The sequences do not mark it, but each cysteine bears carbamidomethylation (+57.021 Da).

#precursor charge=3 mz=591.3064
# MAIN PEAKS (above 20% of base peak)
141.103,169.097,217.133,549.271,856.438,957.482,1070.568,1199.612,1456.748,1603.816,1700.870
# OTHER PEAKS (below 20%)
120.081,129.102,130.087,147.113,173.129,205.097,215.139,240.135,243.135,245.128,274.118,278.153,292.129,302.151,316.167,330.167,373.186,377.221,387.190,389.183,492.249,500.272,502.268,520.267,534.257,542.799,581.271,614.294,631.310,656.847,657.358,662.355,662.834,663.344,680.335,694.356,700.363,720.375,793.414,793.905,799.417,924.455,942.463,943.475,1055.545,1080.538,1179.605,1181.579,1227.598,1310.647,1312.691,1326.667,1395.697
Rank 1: APFGSLELTGHLGDVMK
How sure: very high
Alternative assignments: -
Mods: none; Chemical formula: C79H126N20O24S; From protein: Lon protease homolog, mitochondrial (LOC113493795, A0A7E5VH18); Neutral mass: 1770.897 Da
Fragment ions: 1700.870 [y16+], 1456.748 [y14+], 1603.816 [y15+], 957.482 [y9+], 1070.568 [y10+], 856.438 [y8+], 1199.612 [y11+], 141.103 [a2+], 169.097 [b2+], 217.133 [int PF-CO], 549.271 [y5+], 799.417 [y7+], 120.081 [F immonium], 147.113 [y1+], 377.221 [y3+], 662.355 [y6+], 1395.697 [b14+], 278.153 [y2+], 700.363 [y13++], 292.129 [int FGS], 793.414 [y15-H2O++], 130.087 [y1-NH3+], 245.128 [int PF], 656.847 [y12++], 387.190 [int GSLE], 129.102 [y1-H2O+], 205.097 [int FG], 631.310 [int PFGSLE], 243.135 [int LE], 302.151 [int PFG], 793.905 [y15-NH3++], 492.249 [y4+], 215.139 [int LT], 502.268 [int PFGSL], 1312.691 [y12+], 373.186 [b4+], 316.167 [b3+], 274.118 [int FGS-H2O], 389.183 [int PFGS], 330.167 [int SLE]

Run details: Organisms in this study: Spodoptera frugiperda and Trichoplusia ni. Experimental condition: strain: High Five; material: cells; extract: tryptic peptides, high pH reversed-phase prefractionated; method: MaxQuant Andromeda peak list, HCD FTMS. Enzyme: trypsin. The peak lists were processed by MaxQuant, which moves fragments of known charge to their 1+ m/z.